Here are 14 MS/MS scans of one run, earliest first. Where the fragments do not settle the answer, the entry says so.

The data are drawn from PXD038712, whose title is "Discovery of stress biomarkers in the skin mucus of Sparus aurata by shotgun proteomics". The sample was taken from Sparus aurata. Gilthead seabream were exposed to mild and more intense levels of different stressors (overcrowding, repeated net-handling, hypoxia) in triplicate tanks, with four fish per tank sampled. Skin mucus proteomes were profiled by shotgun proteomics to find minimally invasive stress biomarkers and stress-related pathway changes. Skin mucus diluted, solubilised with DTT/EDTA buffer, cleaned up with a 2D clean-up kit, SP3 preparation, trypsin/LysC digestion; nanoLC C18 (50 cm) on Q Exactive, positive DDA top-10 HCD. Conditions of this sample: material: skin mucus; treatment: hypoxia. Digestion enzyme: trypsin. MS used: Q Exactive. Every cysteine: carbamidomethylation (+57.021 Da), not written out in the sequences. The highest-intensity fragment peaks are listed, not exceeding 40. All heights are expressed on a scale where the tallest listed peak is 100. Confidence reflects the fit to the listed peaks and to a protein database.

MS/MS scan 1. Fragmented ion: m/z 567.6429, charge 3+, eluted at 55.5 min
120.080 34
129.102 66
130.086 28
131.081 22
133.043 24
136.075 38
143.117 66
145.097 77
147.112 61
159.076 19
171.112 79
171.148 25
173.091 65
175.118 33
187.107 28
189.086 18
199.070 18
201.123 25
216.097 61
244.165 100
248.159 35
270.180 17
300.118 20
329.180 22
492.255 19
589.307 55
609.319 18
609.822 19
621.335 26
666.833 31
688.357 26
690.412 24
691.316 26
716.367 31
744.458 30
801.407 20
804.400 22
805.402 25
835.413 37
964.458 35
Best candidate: VAVVDLDQDKAEAVTK
Confidence in the match: 0.90
Backbone bonds with an ion: 6 of 15
Organism: Sparus aurata
Peak labels:
- 171.112: b2
- 129.102: y1-H2O
- 143.117: a2
- 147.112: y1
- 248.159: y2
- 666.833: y12^2
- 716.367: y13^2
- 130.086: y1-NH3
- 201.123: y4-NH3^2
- 329.180: int(KAE)
- 609.822: y11^2 M+1
- 609.319: y11^2
- 270.180: b3

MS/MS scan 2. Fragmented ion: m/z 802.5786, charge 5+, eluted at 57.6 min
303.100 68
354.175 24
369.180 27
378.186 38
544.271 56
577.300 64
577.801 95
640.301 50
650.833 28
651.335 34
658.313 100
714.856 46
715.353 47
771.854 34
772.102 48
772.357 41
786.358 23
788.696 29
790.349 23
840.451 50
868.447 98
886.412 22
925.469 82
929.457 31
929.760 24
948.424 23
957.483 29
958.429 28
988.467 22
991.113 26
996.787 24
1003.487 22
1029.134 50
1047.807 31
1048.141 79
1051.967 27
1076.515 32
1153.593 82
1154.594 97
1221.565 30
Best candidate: SREPTSPIGPNSESQPDHSTSNTEVNAIKQDQVDDTK
Confidence in the match: 0.90
Backbone bonds with an ion: 10 of 36
Organism: Sparus aurata
Peak labels:
- 658.313: b6
- 868.447: b8
- 925.469: b9
- 1048.141: y29^3 M+1
- 640.301: b6-H2O
- 840.451: a8
- 378.186: b7^2
- 1076.515: y9
- 1047.807: y29^3
- 1221.565: y22^2
- 958.429: y26^3
- 369.180: b7-H2O^2
- 948.424: y8
- 886.412: y24^3
- 1003.487: y18^2

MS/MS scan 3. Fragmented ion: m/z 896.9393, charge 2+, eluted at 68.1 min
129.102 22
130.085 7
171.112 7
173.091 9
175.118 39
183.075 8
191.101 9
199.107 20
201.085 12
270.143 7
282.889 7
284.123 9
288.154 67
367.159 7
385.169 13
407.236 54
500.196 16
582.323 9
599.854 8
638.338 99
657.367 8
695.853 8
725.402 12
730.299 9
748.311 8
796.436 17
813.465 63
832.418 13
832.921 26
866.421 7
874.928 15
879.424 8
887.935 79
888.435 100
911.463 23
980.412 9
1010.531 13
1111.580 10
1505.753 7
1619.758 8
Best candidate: EATTDFTVDASPLNRR
Confidence in the match: 0.90
Backbone bonds with an ion: 6 of 15
Organism: Sparus aurata
Peak labels:
- 888.435: precursor-NH3^2
- 638.338: y11^2
- 887.935: precursor-H2O^2
- 813.465: y7
- 175.118: y1
- 832.921: y15^2 M+1
- 911.463: y8-NH3
- 796.436: y7-NH3
- 500.196: b5-H2O
- 385.169: b4-H2O
- 832.418: y15^2
- 1010.531: y9-NH3
- 201.085: b2
- 725.402: y6-NH3
- 1111.580: y10-NH3
- 284.123: b3-H2O
- 980.412: b9
- 173.091: a2
- 183.075: b2-H2O
- 695.853: y12^2
- 748.311: b7-H2O

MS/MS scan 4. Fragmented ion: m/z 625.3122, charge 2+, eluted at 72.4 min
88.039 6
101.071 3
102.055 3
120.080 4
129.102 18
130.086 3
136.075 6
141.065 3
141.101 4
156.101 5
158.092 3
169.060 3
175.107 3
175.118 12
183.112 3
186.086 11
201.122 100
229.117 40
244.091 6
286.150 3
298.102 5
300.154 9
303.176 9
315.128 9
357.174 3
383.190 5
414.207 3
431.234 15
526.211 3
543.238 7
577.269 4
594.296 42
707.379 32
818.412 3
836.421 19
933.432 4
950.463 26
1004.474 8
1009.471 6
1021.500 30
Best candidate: AASPSYIQEQR
Confidence in the match: 0.80
Competing matches: another sequence or form (confidence 0.20)
Peak labels:
- 836.421: y6
- 175.118: y1
- 303.176: y2
- 136.075: imm(Y)
- 577.269: b6
- 286.150: y2-NH3
- 158.092: y1-NH3
- 818.412: b8
- 414.207: b5
- 101.071: imm(Q)
- 102.055: imm(E)

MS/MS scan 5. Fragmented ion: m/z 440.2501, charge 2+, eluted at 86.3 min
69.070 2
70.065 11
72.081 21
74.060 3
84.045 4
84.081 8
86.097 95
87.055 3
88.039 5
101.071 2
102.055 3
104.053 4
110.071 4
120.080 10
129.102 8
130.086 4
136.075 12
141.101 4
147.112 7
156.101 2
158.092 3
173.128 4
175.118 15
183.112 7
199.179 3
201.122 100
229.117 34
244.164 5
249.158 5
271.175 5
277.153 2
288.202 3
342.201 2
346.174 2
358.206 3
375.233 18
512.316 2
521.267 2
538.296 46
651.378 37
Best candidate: DLLYSIR
Confidence in the match: 0.99
Backbone bonds with an ion: 5 of 6
Organism: Sparus aurata
Peak labels:
- 201.122: a2
- 86.097: imm(L/I)
- 538.296: y4
- 651.378: y5
- 229.117: b2
- 375.233: y3
- 175.118: y1
- 136.075: imm(Y)
- 249.158: int(LY-CO)
- 88.039: a1
- 271.175: y2-NH3
- 158.092: y1-NH3
- 358.206: y3-NH3
- 288.202: y2
- 521.267: y4-NH3
- 277.153: int(LY)
- 342.201: b3

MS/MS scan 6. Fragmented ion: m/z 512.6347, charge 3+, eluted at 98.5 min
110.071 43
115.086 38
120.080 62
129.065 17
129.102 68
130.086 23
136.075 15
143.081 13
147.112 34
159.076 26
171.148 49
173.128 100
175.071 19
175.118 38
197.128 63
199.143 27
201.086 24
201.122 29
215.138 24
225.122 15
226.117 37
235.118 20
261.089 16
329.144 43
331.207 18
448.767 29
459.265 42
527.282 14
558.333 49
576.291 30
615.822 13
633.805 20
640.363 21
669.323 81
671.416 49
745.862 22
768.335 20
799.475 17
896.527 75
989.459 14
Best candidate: VVAEQIPQLVQGVR
Confidence in the match: 0.99
Backbone bonds with an ion: 9 of 13
Organism: Sparus aurata
Peak labels:
- 896.527: y8
- 171.148: a2
- 671.416: y6
- 558.333: y5
- 329.144: int(AEQ)
- 459.265: y4
- 175.118: y1
- 448.767: y8^2
- 199.143: b2
- 640.363: b6
- 331.207: y3
- 799.475: y7
- 527.282: b5

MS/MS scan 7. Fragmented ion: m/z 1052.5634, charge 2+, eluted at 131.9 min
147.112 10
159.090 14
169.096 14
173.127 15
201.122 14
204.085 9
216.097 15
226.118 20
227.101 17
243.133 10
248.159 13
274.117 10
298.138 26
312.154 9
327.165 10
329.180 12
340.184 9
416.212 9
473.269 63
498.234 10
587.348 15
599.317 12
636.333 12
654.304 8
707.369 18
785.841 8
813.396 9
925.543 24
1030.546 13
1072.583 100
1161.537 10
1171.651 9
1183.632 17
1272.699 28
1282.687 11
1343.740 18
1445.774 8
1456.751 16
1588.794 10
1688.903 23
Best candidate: SLQSPFTATVPASTEDVLLK
Confidence in the match: 0.90
Backbone bonds with an ion: 8 of 19
Organism: Sparus aurata
Peak labels:
- 1072.583: y10
- 1272.699: y12
- 1688.903: y16
- 1343.740: y13
- 173.127: a2
- 201.122: b2
- 329.180: b3
- 147.112: y1
- 416.212: b4
- 1171.651: y11
- 312.154: b3-NH3

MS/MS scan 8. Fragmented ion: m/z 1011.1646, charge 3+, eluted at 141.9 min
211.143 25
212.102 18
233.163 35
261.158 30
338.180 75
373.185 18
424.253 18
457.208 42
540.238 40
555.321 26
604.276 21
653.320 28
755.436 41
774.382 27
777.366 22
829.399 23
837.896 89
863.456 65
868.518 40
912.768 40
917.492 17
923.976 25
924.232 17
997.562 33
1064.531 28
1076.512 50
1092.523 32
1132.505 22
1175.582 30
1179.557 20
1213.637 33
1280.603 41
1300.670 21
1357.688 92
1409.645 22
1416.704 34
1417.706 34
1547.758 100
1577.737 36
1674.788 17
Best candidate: RADLVSLLETDSGPPAETDSNPILSDYR
Confidence in the match: 0.99
Backbone bonds with an ion: 16 of 27
Organism: Sparus aurata
Peak labels:
- 1357.688: b13
- 837.896: y15^2
- 338.180: y2
- 863.456: y7
- 1280.603: y11
- 755.436: b7
- 868.518: b8
- 540.238: y4
- 1577.737: y14
- 1213.637: b11
- 997.562: b9
- 653.320: y5
- 1064.531: y9
- 555.321: b5
- 211.143: int(PI)
- 1409.645: y12
- 1300.670: b12
- 1179.557: y10
- 212.102: int(NP)
- 1674.788: y15

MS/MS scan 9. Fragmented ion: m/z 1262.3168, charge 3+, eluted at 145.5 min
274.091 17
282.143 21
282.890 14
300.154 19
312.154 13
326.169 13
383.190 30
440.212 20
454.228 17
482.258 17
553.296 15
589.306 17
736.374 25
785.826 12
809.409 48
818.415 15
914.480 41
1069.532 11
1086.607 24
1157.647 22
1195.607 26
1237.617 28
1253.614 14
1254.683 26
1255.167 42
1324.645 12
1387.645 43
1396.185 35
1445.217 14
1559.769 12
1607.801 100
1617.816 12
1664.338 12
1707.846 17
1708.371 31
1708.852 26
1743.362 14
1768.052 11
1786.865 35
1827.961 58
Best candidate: EAVASLPLDVTSQPVMGFDPLPPLDSVTSYTRPER
Confidence in the match: 0.90
Backbone bonds with an ion: 9 of 34
Organism: Sparus aurata
Peak labels:
- 1607.801: y29^2
- 1827.961: y16
- 809.409: y14^2
- 914.480: y16^2
- 1237.617: y22^2
- 1195.607: y10
- 282.143: b3-H2O
- 440.212: b5-H2O
- 300.154: b3
- 1707.846: y31^2
- 589.306: y10-H2O^2
- 553.296: b6-H2O
- 1445.217: y26^2
- 1743.362: y32^2
- 326.169: int(PLD)
- 1664.338: y30^2
- 1617.816: y14

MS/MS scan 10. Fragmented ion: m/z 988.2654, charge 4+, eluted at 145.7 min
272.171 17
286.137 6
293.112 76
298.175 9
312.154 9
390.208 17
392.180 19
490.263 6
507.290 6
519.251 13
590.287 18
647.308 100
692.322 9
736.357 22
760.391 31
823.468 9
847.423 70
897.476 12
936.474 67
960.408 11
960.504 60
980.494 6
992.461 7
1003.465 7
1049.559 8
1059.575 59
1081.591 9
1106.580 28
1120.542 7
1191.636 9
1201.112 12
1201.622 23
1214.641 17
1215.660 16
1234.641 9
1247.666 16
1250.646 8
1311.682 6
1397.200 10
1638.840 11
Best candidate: YEVPDVLIREPPTEPLSLLSQDENGVVLSLGAESQR
Confidence in the match: 0.90
Backbone bonds with an ion: 15 of 35
Organism: Sparus aurata
Peak labels:
- 647.308: y6
- 293.112: b2
- 847.423: y8
- 960.504: y9
- 1059.575: y10
- 760.391: y7
- 392.180: b3
- 590.287: y5
- 1214.641: b10
- 390.208: y3
- 1215.660: y12
- 519.251: y4
- 1638.840: b14
- 1081.591: b19^2
- 312.154: int(VPD)
- 298.175: int(PLS)
- 1311.682: b11

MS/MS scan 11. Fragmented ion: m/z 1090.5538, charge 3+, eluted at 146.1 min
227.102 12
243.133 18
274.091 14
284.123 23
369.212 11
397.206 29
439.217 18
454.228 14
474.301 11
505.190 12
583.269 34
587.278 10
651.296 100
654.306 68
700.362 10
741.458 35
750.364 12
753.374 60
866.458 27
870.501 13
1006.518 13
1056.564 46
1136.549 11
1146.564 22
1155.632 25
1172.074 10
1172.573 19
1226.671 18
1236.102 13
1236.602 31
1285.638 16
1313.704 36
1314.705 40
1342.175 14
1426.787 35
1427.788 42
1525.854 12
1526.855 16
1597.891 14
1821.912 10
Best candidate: LEWSALVQAADELGQRQDLPGELVPDYEK
Confidence in the match: 0.90
Backbone bonds with an ion: 10 of 28
Organism: Sparus aurata
Peak labels:
- 651.296: y5
- 1236.602: y22^2 M+1
- 397.206: int(LPGE)
- 284.123: int(PGE)
- 1146.564: y10
- 1172.573: y21^2 M+1
- 439.217: y3
- 243.133: b2
- 1285.638: y23^2
- 1342.175: y24^2
- 454.228: int(QDLP)
- 1236.102: y22^2
- 505.190: int(PDYE)
- 750.364: y6
- 1136.549: y20^2
- 700.362: b6
- 1172.074: y21^2
- 587.278: b5

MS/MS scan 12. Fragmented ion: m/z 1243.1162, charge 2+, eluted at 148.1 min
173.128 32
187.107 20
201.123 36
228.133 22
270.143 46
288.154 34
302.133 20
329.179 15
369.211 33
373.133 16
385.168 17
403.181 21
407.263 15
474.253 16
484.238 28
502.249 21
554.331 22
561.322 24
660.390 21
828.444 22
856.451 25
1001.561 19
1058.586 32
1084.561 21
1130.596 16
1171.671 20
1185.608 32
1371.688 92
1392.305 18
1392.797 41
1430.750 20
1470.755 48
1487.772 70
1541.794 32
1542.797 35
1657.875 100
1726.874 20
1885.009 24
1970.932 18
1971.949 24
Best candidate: SVTVQDEGQAVWTDLSSQFFLK
Confidence in the match: 0.99
Backbone bonds with an ion: 12 of 21
Organism: Sparus aurata
Peak labels:
- 1371.688: y11
- 1470.755: y12
- 270.143: b3-H2O
- 1542.797: y13 M+1
- 288.154: b3
- 369.211: b4-H2O
- 1185.608: y10
- 1541.794: y13
- 856.451: y7
- 1971.949: y17 M+1
- 554.331: y4
- 403.181: int(DLSS)
- 1084.561: y9
- 187.107: b2
- 1726.874: y15
- 1970.932: y17
- 373.133: int(QDE)
- 407.263: y3
- 329.179: int(TVQ)

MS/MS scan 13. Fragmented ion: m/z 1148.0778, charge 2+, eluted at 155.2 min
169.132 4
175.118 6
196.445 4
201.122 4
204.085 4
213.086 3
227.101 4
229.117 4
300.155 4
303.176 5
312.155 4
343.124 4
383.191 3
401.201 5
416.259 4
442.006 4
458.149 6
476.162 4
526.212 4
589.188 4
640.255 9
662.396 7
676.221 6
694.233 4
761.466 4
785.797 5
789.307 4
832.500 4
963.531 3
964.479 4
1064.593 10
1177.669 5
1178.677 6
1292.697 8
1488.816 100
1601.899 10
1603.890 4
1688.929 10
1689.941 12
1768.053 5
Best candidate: DSDGTMSLPVDITMAVFVIGAR
Confidence in the match: 0.90
Backbone bonds with an ion: 14 of 21
Organism: Sparus aurata
Peak labels:
- 1488.816: y14
- 1689.941: y16 M+1
- 1688.929: y16
- 1601.899: y15
- 1064.593: y10
- 1292.697: y12
- 662.396: y6
- 1178.677: y11 M+1
- 458.149: b5-H2O
- 175.118: y1
- 676.221: b7-H2O
- 1177.669: y11
- 303.176: y3
- 832.500: y8
- 789.307: b8-H2O
- 589.188: b6-H2O
- 229.117: int(DI)
- 416.259: y4
- 694.233: b7
- 312.155: int(PVD)
- 476.162: b5
- 761.466: y7
- 201.122: int(SL)
- 963.531: y9

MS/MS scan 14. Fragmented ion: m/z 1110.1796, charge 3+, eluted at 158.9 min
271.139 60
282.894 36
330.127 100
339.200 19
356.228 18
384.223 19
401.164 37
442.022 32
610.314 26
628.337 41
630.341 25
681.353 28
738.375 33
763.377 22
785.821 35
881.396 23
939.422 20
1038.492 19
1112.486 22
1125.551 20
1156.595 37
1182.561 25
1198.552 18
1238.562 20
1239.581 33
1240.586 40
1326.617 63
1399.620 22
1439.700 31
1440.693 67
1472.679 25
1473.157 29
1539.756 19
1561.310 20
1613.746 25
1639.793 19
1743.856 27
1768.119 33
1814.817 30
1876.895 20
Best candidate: [+42.0106]-SAEAPEYSPFFAVM[+15.9949]GASAAMVFSALGAAYGTAK
Confidence in the match: 0.65
Competing matches: [+42.0106]-SAEAPEYSPFFAVMGASAAM[+15.9949]VFSALGAAYGTAK (confidence 0.25)
Too few site-determining ions to place the modification firmly.
Organism: Sparus aurata
Peak labels for the first candidate:
- 330.127: b3
- 628.337: y13^2
- 401.164: b4
- 1156.595: y12
- 738.375: y8
- 681.353: y7
- 1743.856: y19
- 610.314: y6